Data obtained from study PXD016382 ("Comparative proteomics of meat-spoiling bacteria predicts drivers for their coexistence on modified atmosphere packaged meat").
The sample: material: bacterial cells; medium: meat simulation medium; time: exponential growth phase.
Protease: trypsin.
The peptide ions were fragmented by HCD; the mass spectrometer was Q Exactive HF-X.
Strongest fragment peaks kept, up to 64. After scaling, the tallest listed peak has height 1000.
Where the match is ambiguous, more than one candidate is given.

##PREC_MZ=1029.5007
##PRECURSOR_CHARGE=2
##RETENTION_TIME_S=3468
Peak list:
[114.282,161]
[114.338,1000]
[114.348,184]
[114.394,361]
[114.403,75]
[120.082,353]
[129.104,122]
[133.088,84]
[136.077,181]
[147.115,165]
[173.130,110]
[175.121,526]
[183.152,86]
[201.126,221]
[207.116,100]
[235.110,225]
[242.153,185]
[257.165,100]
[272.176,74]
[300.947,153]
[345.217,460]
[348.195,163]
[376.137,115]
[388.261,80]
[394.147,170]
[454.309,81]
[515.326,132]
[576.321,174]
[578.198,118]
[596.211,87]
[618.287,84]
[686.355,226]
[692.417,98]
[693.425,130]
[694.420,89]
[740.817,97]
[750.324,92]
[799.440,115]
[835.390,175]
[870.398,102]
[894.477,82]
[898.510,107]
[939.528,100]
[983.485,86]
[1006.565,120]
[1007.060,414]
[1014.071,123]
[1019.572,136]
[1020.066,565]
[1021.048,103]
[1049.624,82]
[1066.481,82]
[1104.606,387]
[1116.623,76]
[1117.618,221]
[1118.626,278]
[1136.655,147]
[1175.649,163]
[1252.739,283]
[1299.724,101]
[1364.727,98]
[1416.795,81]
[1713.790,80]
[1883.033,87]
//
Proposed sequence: MS[+27.9949]FSDYYSGVQHIGIPTK
Reliability: less likely
Competing matches: [+27.9949]-MSFSDYYSGVQHIGIPTK, less likely
Peak assignments, taking the likeliest candidate: y1 147.115, y3 345.217, y5 515.326, y10 1049.624, y11 1136.655, y12 1299.724, b3 394.147, b5 596.211, b15 1713.790, y1-H2O 129.104, b3-H2O 376.137, b5-H2O 578.198, imm F 120.082, imm Y 136.077